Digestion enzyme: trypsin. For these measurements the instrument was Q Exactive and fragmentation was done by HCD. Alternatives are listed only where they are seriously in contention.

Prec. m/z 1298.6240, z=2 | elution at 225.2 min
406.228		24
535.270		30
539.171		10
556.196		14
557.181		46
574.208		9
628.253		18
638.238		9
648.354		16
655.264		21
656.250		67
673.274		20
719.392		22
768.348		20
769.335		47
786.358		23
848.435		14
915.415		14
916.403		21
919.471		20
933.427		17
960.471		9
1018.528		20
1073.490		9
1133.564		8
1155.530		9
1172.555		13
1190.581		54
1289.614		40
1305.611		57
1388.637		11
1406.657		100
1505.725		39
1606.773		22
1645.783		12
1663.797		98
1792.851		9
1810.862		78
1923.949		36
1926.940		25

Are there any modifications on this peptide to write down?
Yes. Modification list: deamidation on N14.

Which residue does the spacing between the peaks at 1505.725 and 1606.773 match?
The match is threonine (T): gap 101.048, residue mass 101.048.

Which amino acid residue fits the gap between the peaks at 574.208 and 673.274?
The distance between the peaks is 99.066, which fits the residue mass of valine (V), 99.068.

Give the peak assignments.
406.228 -> y4, 535.270 -> y5, 648.354 -> y6, 719.392 -> y7, 848.435 -> y8, 919.471 -> y9, 1018.528 -> y10, 1133.564 -> y11, 1305.611 -> y13, 1505.725 -> y15, 1606.773 -> y16, 1663.797 -> y17, 1810.862 -> y18, 1923.949 -> y19, 574.208 -> b6, 673.274 -> b7, 786.358 -> b8, 933.427 -> b9, 1645.783 -> y17-H2O, 1792.851 -> y18-H2O, 556.196 -> b6-H2O, 557.181 -> b6-NH3, 655.264 -> b7-H2O, 656.250 -> b7-NH3, 768.348 -> b8-H2O, 769.335 -> b8-NH3, 915.415 -> b9-H2O, 916.403 -> b9-NH3, 1073.490 -> b11-H2O, 1172.555 -> b12-H2O, 1388.637 -> b14-H2O, 1289.614 -> precursor-H2O++

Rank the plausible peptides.
QTGGDDVLFGTVTN[+0.9840]GDVAEAIESATK, 90%

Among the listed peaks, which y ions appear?
y4, y5, y6, y7, y8, y9, y10, y11, y13, y15, y16, y17, y18 and y19.

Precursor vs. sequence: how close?
Referenced to the computed m/z of 1298.6167, the error is +5.6 ppm.

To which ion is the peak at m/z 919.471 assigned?
The ion y9 gives the peak at m/z 919.471; it corresponds to the last 9 residues (AEAIESATK), charge 1+.

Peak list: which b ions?
b6, b7, b8 and b9.